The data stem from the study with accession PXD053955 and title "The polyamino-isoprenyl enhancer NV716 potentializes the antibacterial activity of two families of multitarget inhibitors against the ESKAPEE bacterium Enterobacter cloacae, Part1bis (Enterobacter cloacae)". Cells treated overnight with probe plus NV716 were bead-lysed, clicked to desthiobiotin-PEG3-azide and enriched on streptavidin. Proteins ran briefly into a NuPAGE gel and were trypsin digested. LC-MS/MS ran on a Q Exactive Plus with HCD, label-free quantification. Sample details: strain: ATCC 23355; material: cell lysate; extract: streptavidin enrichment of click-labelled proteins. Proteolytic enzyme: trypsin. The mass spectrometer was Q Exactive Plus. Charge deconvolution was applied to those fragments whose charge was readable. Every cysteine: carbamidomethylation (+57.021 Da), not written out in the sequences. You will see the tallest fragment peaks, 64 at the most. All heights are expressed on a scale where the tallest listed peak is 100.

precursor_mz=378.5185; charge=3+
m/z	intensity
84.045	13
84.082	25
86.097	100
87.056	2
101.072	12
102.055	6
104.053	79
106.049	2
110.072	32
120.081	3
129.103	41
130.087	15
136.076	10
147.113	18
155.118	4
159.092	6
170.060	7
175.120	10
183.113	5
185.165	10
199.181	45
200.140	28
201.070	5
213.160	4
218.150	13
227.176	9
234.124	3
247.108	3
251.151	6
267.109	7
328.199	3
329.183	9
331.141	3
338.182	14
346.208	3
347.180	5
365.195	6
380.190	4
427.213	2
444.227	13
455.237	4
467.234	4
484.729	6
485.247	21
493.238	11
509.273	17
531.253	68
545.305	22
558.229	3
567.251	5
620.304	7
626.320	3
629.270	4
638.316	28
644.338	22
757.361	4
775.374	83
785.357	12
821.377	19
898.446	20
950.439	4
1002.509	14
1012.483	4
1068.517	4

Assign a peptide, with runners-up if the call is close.
MNLHEYQAK
Confidence in the match: almost certain
Other contenders: none

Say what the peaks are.
mz,ion
84.045,imm E-H2O
84.082,imm K-NH3
86.097,imm L/I
87.056,imm N
101.072,imm Q
102.055,imm E
104.053,imm M
110.072,imm H
129.103,y1-H2O
130.087,y1-NH3
136.076,imm Y
147.113,y1
200.140,y2-H2O
218.150,y2
251.151,internal LH
267.109,internal HE
328.199,y3-H2O
329.183,y3-NH3
346.208,y3
365.195,internal NLH
380.190,internal LHE
493.238,y8-NH3^2
509.273,y4
558.229,internal HEYQ
620.304,y5-H2O
638.316,y5
757.361,y6-H2O
775.374,y6
1002.509,y8

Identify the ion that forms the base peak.
The peak at m/z 86.097 belongs to imm L/I, i.e. the immonium ion of leucine or isoleucine.